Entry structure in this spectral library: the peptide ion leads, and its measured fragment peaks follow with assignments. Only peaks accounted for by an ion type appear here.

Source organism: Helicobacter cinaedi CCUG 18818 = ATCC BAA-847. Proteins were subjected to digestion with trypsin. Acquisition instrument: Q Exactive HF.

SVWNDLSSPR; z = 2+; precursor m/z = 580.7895
MZ 158.093 INT 46 <y1-NH3>
MZ 159.092 INT 999 <imm. W>
MZ 159.113 INT 864 <a2>
MZ 169.097 INT 83 <b2-H2O>
MZ 173.128 INT 57 <LS-CO internal>
MZ 175.119 INT 191 <y1>
MZ 187.108 INT 138 <b2>
MZ 201.123 INT 94 <LS internal>
MZ 255.145 INT 152 <y2-NH3>
MZ 272.172 INT 182 <y2>
MZ 301.128 INT 44 <WN internal>
MZ 342.179 INT 50 <y3-NH3>
MZ 359.204 INT 206 <y3>
MZ 416.156 INT 137 <WND internal>
MZ 446.236 INT 445 <y4>
MZ 479.223 INT 86 <y8-NH3++>
MZ 559.321 INT 574 <y5>
MZ 674.348 INT 587 <y6>
MZ 771.364 INT 123 <y7-NH3>
MZ 788.388 INT 752 <y7>
MZ 957.441 INT 122 <y8-NH3>
MZ 974.469 INT 796 <y8>
Estimated probability: 99%

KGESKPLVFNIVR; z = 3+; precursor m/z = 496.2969
MZ 120.081 INT 185 <imm. F>
MZ 175.119 INT 209 <y1>
MZ 257.161 INT 63 <y2-NH3>
MZ 274.188 INT 89 <y2>
MZ 305.664 INT 61 <b6-NH3++>
MZ 310.214 INT 57 <PLV internal>
MZ 315.168 INT 47 <b3>
MZ 384.188 INT 76 <b4-H2O>
MZ 387.272 INT 143 <y3>
MZ 402.199 INT 55 <b4>
MZ 479.296 INT 63 <y8++>
MZ 484.287 INT 76 <y4-NH3>
MZ 501.314 INT 413 <y4>
MZ 513.269 INT 48 <b5-NH3>
MZ 530.294 INT 216 <b5>
MZ 648.383 INT 999 <y5>
MZ 679.891 INT 100 <y12++>
MZ 740.431 INT 53 <b7>
MZ 747.452 INT 576 <y6>
MZ 860.536 INT 221 <y7>
MZ 957.589 INT 696 <y8>
Estimated probability: 99%

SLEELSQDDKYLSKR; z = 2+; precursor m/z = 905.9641
MZ 136.075 INT 49 <imm. Y>
MZ 173.128 INT 651 <a2>
MZ 175.119 INT 291 <y1>
MZ 201.123 INT 520 <b2>
MZ 241.082 INT 72 <EE-H2O internal>
MZ 243.133 INT 58 <LE internal>
MZ 259.093 INT 298 <EE internal>
MZ 303.216 INT 81 <y2>
MZ 330.167 INT 317 <b3>
MZ 372.175 INT 119 <LEE internal>
MZ 390.245 INT 236 <y3>
MZ 431.217 INT 61 <a4>
MZ 441.197 INT 115 <b4-H2O>
MZ 459.209 INT 399 <b4>
MZ 503.329 INT 139 <y4>
MZ 544.301 INT 79 <a5>
MZ 572.295 INT 71 <b5>
MZ 620.324 INT 266 <y10++>
MZ 659.329 INT 68 <b6>
MZ 666.392 INT 218 <y5>
MZ 676.863 INT 181 <y11++>
MZ 732.379 INT 86 <y12-H2O++>
MZ 741.385 INT 177 <y12++>
MZ 769.360 INT 60 <b7-H2O>
MZ 794.491 INT 392 <y6>
MZ 796.889 INT 66 <y13-H2O++>
MZ 797.397 INT 71 <y13-NH3++>
MZ 805.909 INT 203 <y13++>
MZ 896.961 INT 163 <parent-H2O++>
MZ 897.450 INT 216 <parent-NH3++>
MZ 909.517 INT 320 <y7>
MZ 1017.455 INT 53 <b9>
MZ 1024.539 INT 390 <y8>
MZ 1135.572 INT 82 <y9-NH3>
MZ 1152.587 INT 331 <y9>
MZ 1221.637 INT 70 <y10-H2O>
MZ 1222.607 INT 172 <y10-NH3>
MZ 1239.633 INT 999 <y10>
MZ 1308.610 INT 69 <b11>
MZ 1352.718 INT 313 <y11>
MZ 1421.691 INT 56 <b12>
MZ 1481.755 INT 171 <y12>
MZ 1610.791 INT 93 <y13>
Estimated probability: 99%

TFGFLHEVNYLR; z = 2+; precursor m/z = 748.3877
MZ 110.072 INT 347 <imm. H>
MZ 120.081 INT 559 <imm. F>
MZ 136.076 INT 246 <imm. Y>
MZ 175.119 INT 346 <y1>
MZ 177.102 INT 95 <FG-CO internal>
MZ 205.098 INT 76 <FG internal>
MZ 221.128 INT 540 <a2>
MZ 249.124 INT 310 <b2>
MZ 251.150 INT 81 <LH internal>
MZ 267.110 INT 77 <HE internal>
MZ 306.145 INT 396 <b3>
MZ 425.216 INT 182 <a4>
MZ 451.265 INT 93 <y3>
MZ 453.213 INT 69 <b4>
MZ 465.744 INT 400 <y7++>
MZ 522.282 INT 82 <y8++>
MZ 548.282 INT 67 <b5-H2O>
MZ 565.310 INT 172 <y4>
MZ 624.333 INT 179 <y10++>
MZ 664.377 INT 377 <y5>
MZ 697.863 INT 70 <y11++>
MZ 698.367 INT 72 <y11++ 13C>
MZ 703.356 INT 72 <b6>
MZ 793.421 INT 702 <y6>
MZ 930.479 INT 999 <y7>
MZ 1043.562 INT 405 <y8>
MZ 1247.650 INT 327 <y10>
Estimated probability: 99%